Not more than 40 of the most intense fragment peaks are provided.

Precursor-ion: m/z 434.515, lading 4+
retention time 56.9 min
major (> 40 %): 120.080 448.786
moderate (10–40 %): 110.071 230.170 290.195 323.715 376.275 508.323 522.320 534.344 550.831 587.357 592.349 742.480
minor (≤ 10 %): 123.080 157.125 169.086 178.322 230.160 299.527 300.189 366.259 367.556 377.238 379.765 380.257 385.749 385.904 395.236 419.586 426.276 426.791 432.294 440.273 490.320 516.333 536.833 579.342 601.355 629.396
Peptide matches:
1) [+229.1629]-FIRIHFGTTGK[+229.1629], 99%
Modified residues: a TMT 6/10/11-plex tag on the N-terminus and a TMT 6/10/11-plex tag on K11
Elemental formula: C76[13C]8H133N19[15N]2O18
Theoretical neutral mass: 1734.0347 Da
Matched intensity: 73%
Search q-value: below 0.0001
Neutral mass: 1734.031 Da
Stretches of unproven order: T9-G10
Fragment matches: y1 (376.28), y3 (534.34), b1 (377.24), b2 (490.32), b3++ (323.72), b4++ (380.26), b5++ (448.79), b5+++ (299.53), b6++ (522.32), b7++ (550.83), b7+++ (367.56), b8++ (601.36), y3-H2O (516.33), b3-NH3 (629.40), b4-NH3 (742.48), b5-NH3++ (440.27), b8-H2O++ (592.35), immonium H (110.07), immonium F (120.08), cleaved tag (230.17)

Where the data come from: The biological material was derived from Mus musculus. The sample: strain: C57BL/6J; material: quadriceps muscle; extract: TiO2 phosphopeptide enrichment (acetyl-lysine flow-through); sex: female; mixed groups: young, aged, aged + Corylin, pooled reference. Protein digestion was performed with trypsin. Spectra were acquired on Orbitrap Fusion Lumos.